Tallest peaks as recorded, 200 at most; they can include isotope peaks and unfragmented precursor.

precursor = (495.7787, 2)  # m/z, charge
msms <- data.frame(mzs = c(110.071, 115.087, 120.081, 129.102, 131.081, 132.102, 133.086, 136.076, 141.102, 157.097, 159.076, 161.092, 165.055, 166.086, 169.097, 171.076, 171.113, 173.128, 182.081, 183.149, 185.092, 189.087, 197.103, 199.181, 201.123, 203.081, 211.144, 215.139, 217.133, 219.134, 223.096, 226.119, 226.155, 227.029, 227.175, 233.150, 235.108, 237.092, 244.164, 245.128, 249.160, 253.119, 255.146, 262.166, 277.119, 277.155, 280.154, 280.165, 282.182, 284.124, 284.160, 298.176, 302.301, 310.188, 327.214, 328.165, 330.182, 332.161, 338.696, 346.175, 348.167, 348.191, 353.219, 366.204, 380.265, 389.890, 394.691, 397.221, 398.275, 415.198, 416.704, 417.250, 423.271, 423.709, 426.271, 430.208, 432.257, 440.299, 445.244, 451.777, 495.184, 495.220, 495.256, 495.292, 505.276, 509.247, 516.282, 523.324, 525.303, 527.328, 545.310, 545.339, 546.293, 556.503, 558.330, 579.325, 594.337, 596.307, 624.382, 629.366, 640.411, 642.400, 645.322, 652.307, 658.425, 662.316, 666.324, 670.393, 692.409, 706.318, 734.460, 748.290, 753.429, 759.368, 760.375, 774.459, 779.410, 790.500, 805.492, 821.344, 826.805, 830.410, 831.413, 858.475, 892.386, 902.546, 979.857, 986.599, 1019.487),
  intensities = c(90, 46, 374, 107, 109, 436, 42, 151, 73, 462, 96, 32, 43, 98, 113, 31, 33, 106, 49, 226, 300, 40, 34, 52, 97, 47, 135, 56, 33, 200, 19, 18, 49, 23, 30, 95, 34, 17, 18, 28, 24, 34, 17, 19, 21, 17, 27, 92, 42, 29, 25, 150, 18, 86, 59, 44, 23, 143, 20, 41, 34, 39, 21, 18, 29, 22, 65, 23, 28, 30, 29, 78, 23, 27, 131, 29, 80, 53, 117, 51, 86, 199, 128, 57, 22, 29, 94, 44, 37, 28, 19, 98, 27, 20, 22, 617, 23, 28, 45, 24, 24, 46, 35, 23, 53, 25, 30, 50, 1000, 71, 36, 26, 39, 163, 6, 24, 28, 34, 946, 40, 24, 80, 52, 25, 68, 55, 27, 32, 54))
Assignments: y1+ 132.102, Y immonium 136.076, a2+ 183.149, b2+ 211.144, y2-H2O+ 215.139, y2+ 233.150, b3+ 282.182, a4+ 417.250, b4+ 445.244, b5+ 558.330, b6+ 629.366
Rank 1: IPAYLAETL 0.90
Mods: none
Chemical formula: C47H75N9O14
Monoisotopic mass: 989.5433 Da
Precursor mass error: -0.5 ppm
Matched intensity: 13%
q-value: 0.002
Protein match: Annexin A5 (ANXA5, P08758)
Location: 247-255
Species: Homo sapiens
Order not shown by the fragments: I1-P2
Further peaks fit a co-eluting peptide: SPLIGRISF, 2+, precursor 495.29. Ions: y1+ 166.086, b2+ 185.092, y2+ 253.119, b3+ 298.176, y3+ 366.204, y5+ 579.325, b6+ 624.382, y6+ 692.409, y7+ 805.492, y8+ 902.546

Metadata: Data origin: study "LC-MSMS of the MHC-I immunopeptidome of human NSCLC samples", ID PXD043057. The analysed material came from Homo sapiens. Recorded for this sample: material: lung tumor tissue; clinical group: non-small cell lung carcinoma; extract: MHC class I immunoprecipitation (W6/32), eluted peptides. No protease digestion was performed before the peptides were measured. Instrument | orbitrap.